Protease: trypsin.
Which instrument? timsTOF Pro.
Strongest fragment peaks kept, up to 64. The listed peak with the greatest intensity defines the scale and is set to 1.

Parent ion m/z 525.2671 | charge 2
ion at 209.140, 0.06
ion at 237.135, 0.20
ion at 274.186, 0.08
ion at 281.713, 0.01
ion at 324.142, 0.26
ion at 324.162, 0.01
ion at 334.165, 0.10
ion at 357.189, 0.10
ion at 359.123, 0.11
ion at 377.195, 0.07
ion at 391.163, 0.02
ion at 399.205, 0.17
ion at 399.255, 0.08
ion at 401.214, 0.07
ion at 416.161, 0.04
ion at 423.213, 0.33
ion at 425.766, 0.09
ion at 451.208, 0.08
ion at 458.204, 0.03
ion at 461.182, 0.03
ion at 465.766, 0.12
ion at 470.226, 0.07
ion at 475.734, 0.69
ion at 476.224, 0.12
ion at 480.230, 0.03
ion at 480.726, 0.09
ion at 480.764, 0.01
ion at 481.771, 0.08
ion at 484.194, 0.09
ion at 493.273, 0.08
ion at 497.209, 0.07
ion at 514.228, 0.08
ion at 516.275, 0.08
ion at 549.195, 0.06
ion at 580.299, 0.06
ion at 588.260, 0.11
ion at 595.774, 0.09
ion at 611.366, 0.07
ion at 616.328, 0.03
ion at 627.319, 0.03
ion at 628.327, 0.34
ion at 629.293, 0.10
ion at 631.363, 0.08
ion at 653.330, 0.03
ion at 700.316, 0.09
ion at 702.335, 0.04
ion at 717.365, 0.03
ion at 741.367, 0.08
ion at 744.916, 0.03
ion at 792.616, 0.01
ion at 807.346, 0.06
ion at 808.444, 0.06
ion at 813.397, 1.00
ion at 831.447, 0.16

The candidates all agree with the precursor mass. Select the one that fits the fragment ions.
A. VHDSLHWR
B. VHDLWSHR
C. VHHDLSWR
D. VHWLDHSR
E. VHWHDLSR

D, sequence VHWLDHSR. b and y ions that find a matching peak: 3 for A, 4 for B, 3 for C, 7 for D and 5 for E.

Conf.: 99%
Ions assigned:
209.140,a(2)
237.135,b(2)
324.142,HW internal
399.205,y(3)
423.213,b(3)
475.734,y(7)^2
497.209,y(4)-17
514.228,y(4)
627.319,y(5)
813.397,y(6)